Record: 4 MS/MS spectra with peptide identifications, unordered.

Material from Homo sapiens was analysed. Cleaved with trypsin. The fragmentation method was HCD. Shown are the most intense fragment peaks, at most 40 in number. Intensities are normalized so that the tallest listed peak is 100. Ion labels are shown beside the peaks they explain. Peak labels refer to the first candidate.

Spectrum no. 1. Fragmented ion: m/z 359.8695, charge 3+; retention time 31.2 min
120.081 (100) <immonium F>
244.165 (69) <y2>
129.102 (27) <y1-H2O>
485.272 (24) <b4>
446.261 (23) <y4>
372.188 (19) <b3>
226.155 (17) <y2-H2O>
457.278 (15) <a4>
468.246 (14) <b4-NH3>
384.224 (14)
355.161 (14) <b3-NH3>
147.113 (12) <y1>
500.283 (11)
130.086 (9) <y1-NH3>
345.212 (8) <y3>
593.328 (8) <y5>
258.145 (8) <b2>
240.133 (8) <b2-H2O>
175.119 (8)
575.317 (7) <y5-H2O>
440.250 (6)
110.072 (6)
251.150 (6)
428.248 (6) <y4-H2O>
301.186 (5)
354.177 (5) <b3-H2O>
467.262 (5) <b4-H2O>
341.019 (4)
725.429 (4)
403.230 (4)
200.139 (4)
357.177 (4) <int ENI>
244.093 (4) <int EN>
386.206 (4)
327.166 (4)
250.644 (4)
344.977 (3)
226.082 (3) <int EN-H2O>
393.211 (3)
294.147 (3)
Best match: KENIFTTPK
Est. probability: 99%
Mods: none | Molecular formula: C49H80N12O15 | Theoretical neutral mass: 1076.5866 Da | Intensity explained: 81% | Source protein: Alpha-N-acetylneuraminate alpha-2,8-sialyltransferase ST8SIA3 (ST8SIA3, O43173) | Species: Homo sapiens | Precursor neutral mass: 1076.587 Da | Residues the ladder does not order: K1-E2

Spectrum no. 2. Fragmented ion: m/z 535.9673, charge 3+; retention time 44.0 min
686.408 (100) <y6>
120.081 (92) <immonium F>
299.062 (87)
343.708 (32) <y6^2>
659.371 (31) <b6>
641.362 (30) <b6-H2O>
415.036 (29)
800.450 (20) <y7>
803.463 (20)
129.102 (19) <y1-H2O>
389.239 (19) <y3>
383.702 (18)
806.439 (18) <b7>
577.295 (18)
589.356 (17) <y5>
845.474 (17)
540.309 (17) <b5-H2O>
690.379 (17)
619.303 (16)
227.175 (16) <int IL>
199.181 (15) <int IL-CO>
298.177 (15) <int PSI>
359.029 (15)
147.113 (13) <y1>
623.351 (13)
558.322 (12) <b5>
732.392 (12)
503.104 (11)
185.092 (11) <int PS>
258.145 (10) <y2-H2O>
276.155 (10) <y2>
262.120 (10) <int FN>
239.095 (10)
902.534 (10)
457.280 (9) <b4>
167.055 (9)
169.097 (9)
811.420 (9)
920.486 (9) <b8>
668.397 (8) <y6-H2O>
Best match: KTNLTTFNPSILEK
Est. probability: 99%
Mods: none | Molecular formula: C72H120N18O23 | Theoretical neutral mass: 1604.8774 Da | Intensity explained: 63% | Source protein: Alpha-N-acetylneuraminate alpha-2,8-sialyltransferase ST8SIA3 (ST8SIA3, O43173) | Species: Homo sapiens | Precursor neutral mass: 1604.880 Da | Residues the ladder does not order: K1-L4, S10-I11

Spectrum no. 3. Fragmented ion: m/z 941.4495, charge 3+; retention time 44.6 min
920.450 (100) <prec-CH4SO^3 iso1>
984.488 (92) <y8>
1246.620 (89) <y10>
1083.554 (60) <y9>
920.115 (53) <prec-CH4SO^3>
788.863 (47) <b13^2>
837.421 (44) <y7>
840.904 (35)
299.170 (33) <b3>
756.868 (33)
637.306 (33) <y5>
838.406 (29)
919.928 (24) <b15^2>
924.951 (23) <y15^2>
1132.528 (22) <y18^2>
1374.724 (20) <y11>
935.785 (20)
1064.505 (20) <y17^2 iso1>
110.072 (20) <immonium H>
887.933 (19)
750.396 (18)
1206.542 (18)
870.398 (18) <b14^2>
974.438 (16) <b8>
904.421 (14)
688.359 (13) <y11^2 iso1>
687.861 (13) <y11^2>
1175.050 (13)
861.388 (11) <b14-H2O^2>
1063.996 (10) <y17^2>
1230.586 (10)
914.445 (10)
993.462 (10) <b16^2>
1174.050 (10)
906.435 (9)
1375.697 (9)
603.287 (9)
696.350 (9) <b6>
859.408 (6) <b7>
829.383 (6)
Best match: IGQLM(ox)HYDYSSHKYVFSISNNFR
Est. probability: 99%
Mods: oxidation on M5 | Molecular formula: C128H184N34O37S | Theoretical neutral mass: 2821.3282 Da | Intensity explained: 75% | Source protein: Alpha-N-acetylneuraminate alpha-2,8-sialyltransferase ST8SIA3 (ST8SIA3, O43173) | Species: Homo sapiens | Precursor neutral mass: 2821.327 Da | Residues the ladder does not order: I1-Q3, L4-M5, Y9-H12, S17-I18, S19-R23

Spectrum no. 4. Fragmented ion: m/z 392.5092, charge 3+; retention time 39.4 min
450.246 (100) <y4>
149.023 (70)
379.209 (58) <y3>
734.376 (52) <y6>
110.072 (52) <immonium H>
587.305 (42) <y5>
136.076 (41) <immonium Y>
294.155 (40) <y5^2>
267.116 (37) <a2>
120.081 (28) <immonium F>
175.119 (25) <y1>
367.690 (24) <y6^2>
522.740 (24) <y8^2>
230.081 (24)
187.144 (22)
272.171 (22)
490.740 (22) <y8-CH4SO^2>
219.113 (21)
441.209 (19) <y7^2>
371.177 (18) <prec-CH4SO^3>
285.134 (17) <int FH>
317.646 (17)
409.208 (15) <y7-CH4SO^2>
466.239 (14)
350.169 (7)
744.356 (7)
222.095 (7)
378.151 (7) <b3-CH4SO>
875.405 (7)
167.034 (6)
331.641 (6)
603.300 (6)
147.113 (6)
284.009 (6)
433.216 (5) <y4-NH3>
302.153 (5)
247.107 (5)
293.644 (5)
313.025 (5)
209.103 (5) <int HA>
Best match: MYM(ox)FHAGFR
Est. probability: 99%
Mods: oxidation on M3 | Molecular formula: C54H74N14O12S2 | Theoretical neutral mass: 1174.5052 Da | Intensity explained: 70% | Source protein: Alpha-N-acetylneuraminate alpha-2,8-sialyltransferase ST8SIA3 (ST8SIA3, O43173) | Species: Homo sapiens | Precursor neutral mass: 1174.506 Da | Residues the ladder does not order: G7-F8